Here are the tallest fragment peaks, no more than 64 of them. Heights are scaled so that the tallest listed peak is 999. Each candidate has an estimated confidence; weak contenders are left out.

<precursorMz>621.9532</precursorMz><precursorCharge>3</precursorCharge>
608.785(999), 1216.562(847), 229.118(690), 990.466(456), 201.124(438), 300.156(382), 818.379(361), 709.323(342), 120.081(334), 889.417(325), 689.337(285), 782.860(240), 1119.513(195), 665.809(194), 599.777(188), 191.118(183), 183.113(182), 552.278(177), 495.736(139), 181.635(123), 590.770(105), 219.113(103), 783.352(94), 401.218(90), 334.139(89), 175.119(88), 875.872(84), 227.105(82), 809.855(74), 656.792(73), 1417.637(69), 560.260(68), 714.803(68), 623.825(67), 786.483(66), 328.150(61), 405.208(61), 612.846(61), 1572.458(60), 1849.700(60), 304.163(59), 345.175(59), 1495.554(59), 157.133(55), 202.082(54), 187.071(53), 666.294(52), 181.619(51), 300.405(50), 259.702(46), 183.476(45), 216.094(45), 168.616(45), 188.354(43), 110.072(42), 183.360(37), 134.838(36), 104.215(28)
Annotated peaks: y1 (175.119); y2 (304.163); y3 (405.208); y4 (552.278); y5 (689.337); y5²⁺ (345.175); y6 (818.379); y7 (889.417); y8 (990.466); y8²⁺ (495.736); y9 (1119.513); y9²⁺ (560.260); y10 (1216.562); y10²⁺ (608.785); y11²⁺ (665.809); y12 (1417.637); y12²⁺ (709.323); y13²⁺ (782.860); b2 (229.118); b3 (300.156); b12²⁺ (656.792); y10-H2O²⁺ (599.777); y14-NH3²⁺ (809.855); a2 (201.124); internal DA (187.071); internal AF-CO (191.118); internal SN (202.082); internal AF (219.113); internal PE (227.105); internal PET (328.150); internal DAF (334.139); H immonium (110.072); F immonium (120.081)
Top hit: LDAFSNPETAEHFTER, probability 0.99
Theoretical neutral mass: 1862.8435 Da
Error: -3.1 ppm
Intensity explained: 83%
Bond coverage: 14 of 15
Peptide ends: one end was not made by the enzyme
Order taken from the database: L1-D2

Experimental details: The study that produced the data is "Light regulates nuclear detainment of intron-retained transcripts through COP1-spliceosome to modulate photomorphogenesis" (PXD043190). The sample was sourced from Arabidopsis thaliana. Sample details: genotype: DCS2 overexpression (YFP tag); treatment: immunoprecipitation bait DCS2 (YFP tag). Digestion was done with trypsin. Acquired on Orbitrap Fusion with HCD.